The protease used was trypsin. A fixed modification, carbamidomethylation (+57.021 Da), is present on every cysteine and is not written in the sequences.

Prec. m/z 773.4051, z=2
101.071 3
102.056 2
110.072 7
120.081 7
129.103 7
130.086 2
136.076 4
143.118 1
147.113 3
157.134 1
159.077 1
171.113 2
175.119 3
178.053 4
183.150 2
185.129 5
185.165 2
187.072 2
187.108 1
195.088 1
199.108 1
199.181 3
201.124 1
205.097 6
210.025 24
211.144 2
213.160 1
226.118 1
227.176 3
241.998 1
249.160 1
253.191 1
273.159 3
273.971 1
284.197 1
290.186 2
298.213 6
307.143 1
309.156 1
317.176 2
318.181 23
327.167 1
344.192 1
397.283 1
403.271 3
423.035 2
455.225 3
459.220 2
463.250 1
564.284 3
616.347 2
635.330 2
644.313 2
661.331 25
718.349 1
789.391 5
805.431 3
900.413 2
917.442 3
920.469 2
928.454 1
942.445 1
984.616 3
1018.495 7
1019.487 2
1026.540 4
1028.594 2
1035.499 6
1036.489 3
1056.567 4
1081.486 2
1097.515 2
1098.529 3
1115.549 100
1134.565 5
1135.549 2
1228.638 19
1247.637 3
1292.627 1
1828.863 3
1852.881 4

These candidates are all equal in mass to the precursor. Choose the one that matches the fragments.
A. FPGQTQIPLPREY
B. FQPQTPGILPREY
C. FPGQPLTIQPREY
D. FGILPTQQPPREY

D: FGILPTQQPPREY. Counting the matched b and y ions gives 1 for A, 1 for B, 2 for C and 9 for D.

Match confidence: very strong, 99%
Fragment annotation:
immonium Q 101.071
immonium E 102.056
immonium F 120.081
immonium Y 136.076
internal GI-CO 143.118
internal GI 171.113
internal LP-CO 183.150
internal PT 199.108
internal IL-CO 199.181
b2 205.097
internal LP 211.144
internal QP 226.118
internal IL 227.176
internal GIL 284.197
a3 290.186
internal PTQ-H2O 309.156
b3 318.181
internal PTQ 327.167
internal PTQQ 455.225
y4 564.284
y5 661.331
y6 789.391
y7-NH3 900.413
y7 917.442
y8 1018.495
y9-NH3 1098.529
y9 1115.549
y10 1228.638
Further peaks fit a co-eluting peptide: IAILVDDGIATGSTAK (2+, m/z 772.93): y1 147.113, b2 185.129, b3 298.213, y5 463.250, y10 920.469, y11 1035.499, y12 1134.565